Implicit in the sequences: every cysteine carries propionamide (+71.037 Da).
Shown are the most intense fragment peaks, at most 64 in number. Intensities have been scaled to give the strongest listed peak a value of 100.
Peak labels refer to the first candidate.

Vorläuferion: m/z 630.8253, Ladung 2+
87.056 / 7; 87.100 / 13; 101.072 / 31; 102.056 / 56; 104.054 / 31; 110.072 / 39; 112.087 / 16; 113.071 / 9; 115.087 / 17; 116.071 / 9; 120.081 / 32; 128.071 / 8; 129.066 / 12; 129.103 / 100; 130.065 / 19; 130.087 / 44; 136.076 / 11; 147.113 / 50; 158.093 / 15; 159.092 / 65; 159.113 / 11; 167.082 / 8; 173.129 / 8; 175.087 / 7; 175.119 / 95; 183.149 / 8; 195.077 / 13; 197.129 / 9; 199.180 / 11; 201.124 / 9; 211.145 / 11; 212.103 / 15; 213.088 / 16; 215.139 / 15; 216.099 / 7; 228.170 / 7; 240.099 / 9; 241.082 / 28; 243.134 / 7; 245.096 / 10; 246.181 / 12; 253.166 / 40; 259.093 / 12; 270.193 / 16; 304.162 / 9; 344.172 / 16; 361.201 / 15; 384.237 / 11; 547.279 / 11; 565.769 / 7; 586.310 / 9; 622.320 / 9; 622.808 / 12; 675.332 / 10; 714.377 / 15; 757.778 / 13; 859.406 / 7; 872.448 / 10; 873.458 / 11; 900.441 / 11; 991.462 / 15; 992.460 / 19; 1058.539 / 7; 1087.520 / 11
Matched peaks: 175.119 (y1+ +R), 361.201 (y2+ +W), 547.279 (y3+ +W), 675.332 (y4+ +Q), 991.462 (y6+ +NW(ox)), 270.193 (b2+ +LR), 384.237 (b3+ +N), 586.310 (b4+ +W(ox)), 714.377 (b5+ +Q), 900.441 (b6+ +W), 158.093 (y1-NH3+), 344.172 (y2-NH3+), 565.769 (y7-NH3++), 253.166 (b2-NH3+), 622.320 (p-NH3++), 87.056 (imm. N), 101.072 (imm. Q), 112.087 (imm. R-NH3), 159.092 (imm. W), 992.460 (y6+ M+1)
Assignment: LRNW(ox)QWWR
Estimated confidence: 0.90
Calculated mass: 1259.6312 Da
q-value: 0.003
Observed mass: 1259.636 Da

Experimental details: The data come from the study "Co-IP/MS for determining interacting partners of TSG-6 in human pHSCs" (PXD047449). Source species: Homo sapiens. Conditions of this sample: material: primary hepatic stellate cells; treatment: vehicle (PBS); time: 1 h; extract: anti-His tag co-immunoprecipitation. The enzyme used for digestion was trypsin. MS2 spectra: HCD, acquired on Orbitrap Fusion.